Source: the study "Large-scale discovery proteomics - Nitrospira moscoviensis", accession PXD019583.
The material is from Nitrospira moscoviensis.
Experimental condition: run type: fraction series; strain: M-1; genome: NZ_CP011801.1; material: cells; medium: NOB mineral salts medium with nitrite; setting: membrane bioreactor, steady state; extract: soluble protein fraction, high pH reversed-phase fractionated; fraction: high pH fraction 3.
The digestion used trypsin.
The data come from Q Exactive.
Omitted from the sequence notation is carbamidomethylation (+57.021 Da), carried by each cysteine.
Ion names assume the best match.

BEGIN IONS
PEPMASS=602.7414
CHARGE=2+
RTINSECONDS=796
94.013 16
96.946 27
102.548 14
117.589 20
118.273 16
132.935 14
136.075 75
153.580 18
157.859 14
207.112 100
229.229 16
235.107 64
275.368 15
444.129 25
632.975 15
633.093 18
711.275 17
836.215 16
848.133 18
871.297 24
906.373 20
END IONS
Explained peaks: 711.275: y5, 871.297: y6 +C, 235.107: b2 +AY, 207.112: a2, 136.075: immonium Y
Peptide call: AYVCEM[+15.9949]CQK, good
Modifications: oxidation on M6; Formula: C48H77N13O17S3; Share of listed intensity explained: 50%; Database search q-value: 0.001; From protein: Large ribosomal subunit protein bL28 (rpmB, A0A0K2GBJ7); Location: 2-10; Residues whose order the peaks leave open: A1-Y2, E5-K9